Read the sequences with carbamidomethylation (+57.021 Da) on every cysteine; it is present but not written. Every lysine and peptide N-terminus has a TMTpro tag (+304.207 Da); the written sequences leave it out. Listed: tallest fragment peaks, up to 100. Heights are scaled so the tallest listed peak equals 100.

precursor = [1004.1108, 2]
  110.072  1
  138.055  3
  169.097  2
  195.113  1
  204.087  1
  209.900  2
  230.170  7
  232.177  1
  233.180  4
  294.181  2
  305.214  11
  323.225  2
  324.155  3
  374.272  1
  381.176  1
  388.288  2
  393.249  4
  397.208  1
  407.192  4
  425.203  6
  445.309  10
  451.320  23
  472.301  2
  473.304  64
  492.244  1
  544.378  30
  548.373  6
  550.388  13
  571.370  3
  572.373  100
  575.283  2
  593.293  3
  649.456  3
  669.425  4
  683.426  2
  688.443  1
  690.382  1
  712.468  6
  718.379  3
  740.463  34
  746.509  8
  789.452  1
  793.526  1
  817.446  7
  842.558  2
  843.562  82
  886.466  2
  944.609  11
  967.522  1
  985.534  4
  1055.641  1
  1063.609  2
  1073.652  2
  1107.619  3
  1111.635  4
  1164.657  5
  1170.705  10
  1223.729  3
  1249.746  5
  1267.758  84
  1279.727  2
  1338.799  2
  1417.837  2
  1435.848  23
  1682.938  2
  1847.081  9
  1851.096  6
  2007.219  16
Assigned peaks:
m/z 451.32: y1 +K
m/z 550.39: y2 +V
m/z 649.46: y3 +V
m/z 746.51: y4 +P
m/z 843.56: y5 +P
m/z 944.61: y6 +T
m/z 1073.65: y7 +E
m/z 1170.71: y8 +P
m/z 1267.76: y9 +P
m/z 1338.80: y10 +A
m/z 1435.85: y11 +P
m/z 473.30: b2 +PA
m/z 572.37: b3 +V
m/z 669.43: b4 +P
m/z 740.46: b5 +A
m/z 1063.61: b8 +PPE
m/z 1164.66: b9 +T
m/z 1055.64: y7-18
m/z 1249.75: y9-18
m/z 1417.84: y11-18
m/z 374.27: a1
m/z 445.31: a2
m/z 544.38: a3
m/z 712.47: a5
m/z 2007.22: parent
m/z 169.10: int. PA
m/z 195.11: int. PP
m/z 294.18: int. PPV
m/z 324.16: int. PPE
m/z 393.25: int. PPVV
m/z 425.20: int. PPET
m/z 492.24: int. PAPPE
m/z 593.29: int. PAPPET
m/z 305.21: intact tag
ID: PAVPAPPETPPVVK
Estimated confidence: very strong
Elemental formula: C82[13C]14H157N17[15N]4O24 | Calculated mass: 2006.2061 Da | Precursor mass error: +0.4 ppm | Explained intensity: 85% | Cleavages seen: 12 of 13 | From protein: Protein PRRC2C isoform X1 (PRRC2C, A0A9F5MTV7) | Observed mass: 2006.207 Da | Stretches of unproven order: P1-A2

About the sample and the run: The specimen is from Python bivittatus. Sample conditions: material: heart ventricle tissue; mixed: pooled feeding timepoints (TMT multiplex). The digesting enzyme was trypsin. The instrument was Q Exactive HF-X. Where isotope peaks gave a fragment's charge, it was converted to its singly charged m/z.